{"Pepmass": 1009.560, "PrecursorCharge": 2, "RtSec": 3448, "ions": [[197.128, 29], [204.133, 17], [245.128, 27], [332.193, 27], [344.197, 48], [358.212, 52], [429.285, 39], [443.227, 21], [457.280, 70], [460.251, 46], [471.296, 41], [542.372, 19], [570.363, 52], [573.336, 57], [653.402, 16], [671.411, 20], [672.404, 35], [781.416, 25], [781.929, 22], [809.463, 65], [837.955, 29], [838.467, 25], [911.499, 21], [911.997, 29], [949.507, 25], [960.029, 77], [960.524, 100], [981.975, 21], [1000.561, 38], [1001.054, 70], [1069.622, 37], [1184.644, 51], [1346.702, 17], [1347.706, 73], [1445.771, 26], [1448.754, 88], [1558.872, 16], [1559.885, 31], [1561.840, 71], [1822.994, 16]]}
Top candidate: VPFILTYDFIHVIQQGK [99%]
Mods: none
Molecular formula: C98H148N22O24
Calculated monoisotopic mass: 2017.1037 Da
Observed mass: 2017.105 Da
Labelled peaks:
  197.128 b2
  204.133 y2
  245.128 int. PF
  332.193 y3
  344.197 b3
  358.212 int. PFI
  429.285 a4
  443.227 y4-NH3
  457.280 b4
  460.251 y4
  471.296 int. PFIL
  542.372 a5
  570.363 b5
  573.336 y5
  653.402 b6-H2O
  671.411 b6
  672.404 y6
  781.416 y13(2+)
  809.463 y7
  837.955 y14(2+)
  911.499 y15(2+)
  911.997 y15(2+) iso1
  949.507 b8
  960.029 y16(2+)
  960.524 y16(2+) iso1
  1000.561 prec-H2O(2+)
  1001.054 prec-NH3(2+)
  1069.622 y9
  1184.644 y10
  1346.702 b11
  1347.706 y11
  1445.771 b12
  1448.754 y12
  1558.872 b13
  1561.840 y13

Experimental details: Conditions of this sample: run type: standard. The method of fragmentation was HCD. No biological sample was used; the peptides were synthesised.